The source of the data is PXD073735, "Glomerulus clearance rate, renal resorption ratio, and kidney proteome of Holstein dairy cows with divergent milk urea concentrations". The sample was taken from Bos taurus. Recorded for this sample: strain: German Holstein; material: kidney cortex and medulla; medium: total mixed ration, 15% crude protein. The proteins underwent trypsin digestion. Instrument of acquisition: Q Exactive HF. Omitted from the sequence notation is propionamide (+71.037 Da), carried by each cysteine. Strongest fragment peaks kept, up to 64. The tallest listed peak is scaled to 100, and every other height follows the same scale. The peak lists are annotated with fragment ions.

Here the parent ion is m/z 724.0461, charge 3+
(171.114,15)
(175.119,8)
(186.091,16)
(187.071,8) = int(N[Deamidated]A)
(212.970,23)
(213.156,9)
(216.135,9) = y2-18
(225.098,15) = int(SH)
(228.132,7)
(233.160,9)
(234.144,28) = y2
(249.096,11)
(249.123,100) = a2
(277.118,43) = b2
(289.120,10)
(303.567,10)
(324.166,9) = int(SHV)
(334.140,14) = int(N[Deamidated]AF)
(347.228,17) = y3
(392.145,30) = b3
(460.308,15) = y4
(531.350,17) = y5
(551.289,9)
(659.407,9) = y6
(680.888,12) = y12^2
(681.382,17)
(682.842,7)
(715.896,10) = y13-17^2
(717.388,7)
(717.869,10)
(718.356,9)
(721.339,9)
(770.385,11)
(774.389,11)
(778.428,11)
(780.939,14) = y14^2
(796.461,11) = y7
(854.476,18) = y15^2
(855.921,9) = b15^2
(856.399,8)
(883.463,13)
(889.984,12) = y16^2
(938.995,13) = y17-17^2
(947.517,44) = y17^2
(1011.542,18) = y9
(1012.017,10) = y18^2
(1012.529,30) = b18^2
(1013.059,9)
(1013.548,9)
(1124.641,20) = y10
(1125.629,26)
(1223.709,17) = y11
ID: FEN[Deamidated]AFLSHVISQHQALLSK (0.99)
Modified residues: deamidation on N3 | Formula: C99H152N26O29 | Mass error: -2.5 ppm | Precursor neutral mass: 2169.116 Da | Residues the ladder does not order: L6-S7, S11-Q12